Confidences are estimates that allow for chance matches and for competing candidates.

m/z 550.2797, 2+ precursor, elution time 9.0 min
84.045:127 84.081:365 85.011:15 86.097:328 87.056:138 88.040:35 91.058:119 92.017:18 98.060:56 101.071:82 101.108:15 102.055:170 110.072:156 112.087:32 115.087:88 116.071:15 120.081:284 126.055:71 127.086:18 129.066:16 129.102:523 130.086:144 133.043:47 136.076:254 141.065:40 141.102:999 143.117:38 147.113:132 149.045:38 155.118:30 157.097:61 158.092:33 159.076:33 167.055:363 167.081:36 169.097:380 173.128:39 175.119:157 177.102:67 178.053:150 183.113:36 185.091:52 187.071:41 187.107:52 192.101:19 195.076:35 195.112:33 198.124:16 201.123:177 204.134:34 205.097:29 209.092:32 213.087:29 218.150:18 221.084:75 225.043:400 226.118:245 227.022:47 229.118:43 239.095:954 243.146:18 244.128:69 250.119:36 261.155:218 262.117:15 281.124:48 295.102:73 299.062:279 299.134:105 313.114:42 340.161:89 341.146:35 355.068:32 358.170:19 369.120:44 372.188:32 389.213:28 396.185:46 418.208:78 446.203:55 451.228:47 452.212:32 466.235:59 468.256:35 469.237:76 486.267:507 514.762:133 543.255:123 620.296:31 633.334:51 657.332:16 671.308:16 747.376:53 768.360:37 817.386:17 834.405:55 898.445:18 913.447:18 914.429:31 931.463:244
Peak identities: 84.045 is immonium Q-NH3, 84.081 is immonium K-NH3, 87.056 is immonium N, 101.071 is immonium Q, 101.108 is immonium K, 120.081 is immonium F, 129.102 is y1-H2O, 130.086 is y1-NH3, 141.102 is a2, 147.113 is y1, 169.097 is b2, 243.146 is y2-H2O, 244.128 is y2-NH3, 261.155 is y2, 281.124 is PSN-H2O internal, 299.134 is PSN internal, 340.161 is PQN internal, 372.188 is y3-NH3, 389.213 is y3, 396.185 is PPSN internal, 446.203 is PSNF internal, 466.235 is y8^2, 468.256 is y4-H2O, 469.237 is y4-NH3, 486.267 is y4, 514.762 is y9^2, 543.255 is PPSNF internal, 633.334 is y5, 747.376 is y6, 817.386 is y7-NH3, 834.405 is y7, 913.447 is y8-H2O, 914.429 is y8-NH3, 931.463 is y8
Leading candidate: APPSNFPQNK
Confidence in the match: 99%
PTMs: none
Molecular formula: C49H74N14O15
Theoretical neutral mass: 1098.5458 Da
Precursor error: -0.9 ppm
Explained intensity: 48%
Backbone bonds with an ion: 9 of 9
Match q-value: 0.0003
Protein match: Receptor-interacting serine/threonine-protein kinase 2 (Ripk2, P58801)
Residues: 528-537
Species: Mus musculus
Observed mass: 1098.545 Da
Residues whose order the peaks leave open: none

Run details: The specimen is from Mus musculus. The study asks how maternal exposure to aristolochic acid I disturbs P-body assembly and RNA metabolism in neonatal mouse oocytes during primordial follicle formation. DDX6 immunoprecipitation followed by mass spectrometry was used to identify RNA-processing proteins associated with this P-body core component. The sample: extract: DDX6 immunoprecipitation. The proteins had been digested by trypsin. Spectra were recorded on Q Exactive HF using HCD fragmentation.